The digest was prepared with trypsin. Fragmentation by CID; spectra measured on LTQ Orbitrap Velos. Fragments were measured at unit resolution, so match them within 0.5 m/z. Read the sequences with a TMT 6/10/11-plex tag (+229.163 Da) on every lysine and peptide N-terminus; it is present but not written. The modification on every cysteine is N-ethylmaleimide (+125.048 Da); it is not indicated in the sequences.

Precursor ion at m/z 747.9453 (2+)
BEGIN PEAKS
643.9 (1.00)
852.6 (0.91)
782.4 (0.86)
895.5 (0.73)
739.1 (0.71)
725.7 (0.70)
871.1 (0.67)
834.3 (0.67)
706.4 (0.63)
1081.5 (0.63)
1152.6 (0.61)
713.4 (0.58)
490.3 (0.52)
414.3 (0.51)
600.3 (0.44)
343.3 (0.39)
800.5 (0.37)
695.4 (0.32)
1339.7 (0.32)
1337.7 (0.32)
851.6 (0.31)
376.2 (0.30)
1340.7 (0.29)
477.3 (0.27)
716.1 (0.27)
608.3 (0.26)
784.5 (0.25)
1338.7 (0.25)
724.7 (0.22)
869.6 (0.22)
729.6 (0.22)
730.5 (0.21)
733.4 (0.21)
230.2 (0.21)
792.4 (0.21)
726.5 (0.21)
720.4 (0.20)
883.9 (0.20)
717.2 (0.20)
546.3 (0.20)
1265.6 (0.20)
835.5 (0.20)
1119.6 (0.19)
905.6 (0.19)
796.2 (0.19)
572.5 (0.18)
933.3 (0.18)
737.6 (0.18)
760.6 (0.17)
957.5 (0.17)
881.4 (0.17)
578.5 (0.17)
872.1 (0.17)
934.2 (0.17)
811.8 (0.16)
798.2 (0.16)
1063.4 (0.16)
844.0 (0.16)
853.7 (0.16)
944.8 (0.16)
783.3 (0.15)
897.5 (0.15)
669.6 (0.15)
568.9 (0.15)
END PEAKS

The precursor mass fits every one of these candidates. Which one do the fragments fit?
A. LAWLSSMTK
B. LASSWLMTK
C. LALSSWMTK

The answer is A.

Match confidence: 0.99
Fragment assignments: 782.4 y5, 895.5 y6, 739.1 parent-H2O++, 1081.5 y7, 1152.6 y8, 713.4 b4, 414.3 b2, 600.3 b3, 343.3 b1, 800.5 b5, 695.4 y4, 376.2 y1, 477.3 y2, 608.3 y3, 1119.6 b8, 572.5 a3, 783.3 y5 iso1